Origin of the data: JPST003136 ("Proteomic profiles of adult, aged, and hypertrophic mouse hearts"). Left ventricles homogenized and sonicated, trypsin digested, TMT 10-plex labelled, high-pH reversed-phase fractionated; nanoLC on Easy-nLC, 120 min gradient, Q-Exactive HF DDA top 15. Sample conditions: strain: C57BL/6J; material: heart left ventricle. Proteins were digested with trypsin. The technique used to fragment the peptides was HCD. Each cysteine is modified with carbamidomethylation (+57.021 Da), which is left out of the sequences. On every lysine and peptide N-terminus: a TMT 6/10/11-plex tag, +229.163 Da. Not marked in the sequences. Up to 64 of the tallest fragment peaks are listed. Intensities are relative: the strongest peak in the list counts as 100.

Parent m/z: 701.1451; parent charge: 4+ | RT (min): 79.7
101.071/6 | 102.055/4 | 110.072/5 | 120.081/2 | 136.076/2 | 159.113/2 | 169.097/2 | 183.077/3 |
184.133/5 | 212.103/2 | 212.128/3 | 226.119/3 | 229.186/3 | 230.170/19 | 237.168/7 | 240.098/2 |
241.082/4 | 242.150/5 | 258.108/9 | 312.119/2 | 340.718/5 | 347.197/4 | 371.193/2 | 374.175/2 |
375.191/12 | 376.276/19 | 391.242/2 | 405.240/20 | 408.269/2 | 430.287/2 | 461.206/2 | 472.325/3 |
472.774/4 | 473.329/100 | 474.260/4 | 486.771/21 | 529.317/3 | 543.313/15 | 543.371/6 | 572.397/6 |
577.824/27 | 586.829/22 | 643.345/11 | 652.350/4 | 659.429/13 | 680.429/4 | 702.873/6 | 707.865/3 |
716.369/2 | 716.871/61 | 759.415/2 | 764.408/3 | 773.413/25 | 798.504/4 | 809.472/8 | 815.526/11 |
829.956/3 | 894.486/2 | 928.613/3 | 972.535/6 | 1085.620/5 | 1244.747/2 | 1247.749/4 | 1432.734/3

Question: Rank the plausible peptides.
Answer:
* LSLHEYLSMELLQEAGVSVPK | 0.99

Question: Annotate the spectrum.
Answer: y1 (376.276); y2 (473.329); y2++ (237.168); y3 (572.397); y4 (659.429); y6 (815.526); b2 (430.287); b3 (543.371); b4 (680.429); b4++ (340.718); b5 (809.472); b5++ (405.240); b6 (972.535); b6++ (486.771); b7 (1085.620); b7++ (543.313); b8++ (586.829); b9++ (652.350); b10 (1432.734); b10++ (716.871); b11++ (773.413); b12++ (829.956); b8-H2O++ (577.824); b9-H2O++ (643.345); b10-H2O++ (707.865); b11-H2O++ (764.408); internal-QE-H2O (240.098); internal-LQ (242.150); internal-QE (258.108); internal-LQE (371.193); internal-MEL (374.175); internal-LSME (461.206); Imm-Q (101.071); Imm-E (102.055); Imm-H (110.072); Imm-Y (136.076); cleaved tag (230.170)

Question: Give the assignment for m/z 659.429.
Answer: m/z 659.429: y4, the last 4 residues (SVPK), charge 1+.